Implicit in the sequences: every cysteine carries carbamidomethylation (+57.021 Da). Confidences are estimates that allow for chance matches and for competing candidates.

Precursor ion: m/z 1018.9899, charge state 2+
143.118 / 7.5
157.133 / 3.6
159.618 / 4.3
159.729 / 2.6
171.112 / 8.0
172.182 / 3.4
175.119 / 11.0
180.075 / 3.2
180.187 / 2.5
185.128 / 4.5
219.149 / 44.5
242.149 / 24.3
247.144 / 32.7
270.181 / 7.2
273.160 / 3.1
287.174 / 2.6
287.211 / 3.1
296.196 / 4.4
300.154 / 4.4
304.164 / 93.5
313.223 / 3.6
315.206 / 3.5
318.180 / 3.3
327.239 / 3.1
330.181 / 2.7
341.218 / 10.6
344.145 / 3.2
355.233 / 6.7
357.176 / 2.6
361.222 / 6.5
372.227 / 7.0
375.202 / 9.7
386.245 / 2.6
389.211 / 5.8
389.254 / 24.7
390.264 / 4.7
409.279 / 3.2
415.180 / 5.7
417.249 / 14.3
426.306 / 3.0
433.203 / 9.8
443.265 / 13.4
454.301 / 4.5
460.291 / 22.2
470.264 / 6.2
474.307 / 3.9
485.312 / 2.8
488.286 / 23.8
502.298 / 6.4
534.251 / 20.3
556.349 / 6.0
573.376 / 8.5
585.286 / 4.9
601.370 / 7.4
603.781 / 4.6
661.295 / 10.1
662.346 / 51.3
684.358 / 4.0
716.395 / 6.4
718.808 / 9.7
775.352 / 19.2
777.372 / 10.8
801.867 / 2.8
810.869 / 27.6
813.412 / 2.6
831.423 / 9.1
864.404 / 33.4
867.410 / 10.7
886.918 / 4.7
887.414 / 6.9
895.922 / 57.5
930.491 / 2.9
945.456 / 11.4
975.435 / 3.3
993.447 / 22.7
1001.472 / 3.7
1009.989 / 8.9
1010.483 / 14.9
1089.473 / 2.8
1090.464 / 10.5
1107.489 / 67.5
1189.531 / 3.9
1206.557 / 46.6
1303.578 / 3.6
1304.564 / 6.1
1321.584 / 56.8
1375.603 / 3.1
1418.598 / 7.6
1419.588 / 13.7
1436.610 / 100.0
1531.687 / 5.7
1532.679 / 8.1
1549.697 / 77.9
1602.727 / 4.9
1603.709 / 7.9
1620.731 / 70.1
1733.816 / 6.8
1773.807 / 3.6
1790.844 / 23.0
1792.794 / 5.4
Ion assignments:
m/z 143.118: int GL-CO
m/z 157.133: int LA-CO
m/z 171.112: int GL
m/z 175.119: y1
m/z 185.128: int LA
m/z 219.149: a2
m/z 242.149: int GLA
m/z 247.144: b2
m/z 270.181: int VGL
m/z 300.154: int ALD
m/z 304.164: b3
m/z 341.218: int VGLA
m/z 344.145: int LDD
m/z 355.233: int GLAL
m/z 389.254: a4
m/z 415.180: int ALDD
m/z 417.249: b4
m/z 433.203: y3
m/z 460.291: a5
m/z 488.286: b5
m/z 534.251: y4
m/z 573.376: a6
m/z 601.370: b6
m/z 603.781: y10^2
m/z 661.295: y11^2
m/z 662.346: y5
m/z 716.395: b7
m/z 718.808: y12^2
m/z 775.352: y13^2
m/z 777.372: y6
m/z 801.867: y14-H2O^2
m/z 810.869: y14^2
m/z 813.412: b8-H2O
m/z 831.423: b8
m/z 864.404: y7
m/z 867.410: b16^2
m/z 886.918: y16-H2O^2
m/z 887.414: y16-NH3^2
m/z 895.922: y16^2
m/z 930.491: b9
m/z 945.456: y17^2
m/z 975.435: y8-H2O
m/z 993.447: y8
m/z 1009.989: parent-H2O^2
m/z 1010.483: parent-NH3^2
m/z 1089.473: y9-H2O
m/z 1090.464: y9-NH3
m/z 1107.489: y9
m/z 1189.531: y10-NH3
m/z 1206.557: y10
m/z 1303.578: y11-H2O
m/z 1304.564: y11-NH3
m/z 1321.584: y11
m/z 1418.598: y12-H2O
m/z 1419.588: y12-NH3
m/z 1436.610: y12
m/z 1531.687: y13-H2O
m/z 1532.679: y13-NH3
m/z 1549.697: y13
m/z 1602.727: y14-H2O
m/z 1603.709: y14-NH3
m/z 1620.731: y14
m/z 1733.816: b16
m/z 1773.807: y16-NH3
m/z 1790.844: y16
Sequence: FVGLALDDVNESDKTEER
ID confidence: 99%
PTMs: none
Chemical formula: C86H137N23O34
Calculated mass: 2035.9698 Da
Share of listed intensity explained: 89%
Measured neutral mass: 2035.965 Da
Stretches of unproven order: none

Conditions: Sample species: Segatella baroniae B14. Recorded for this sample: strain: B14; material: cells; medium: M2-B. The protease here was trypsin. Setup: Q Exactive HF, HCD.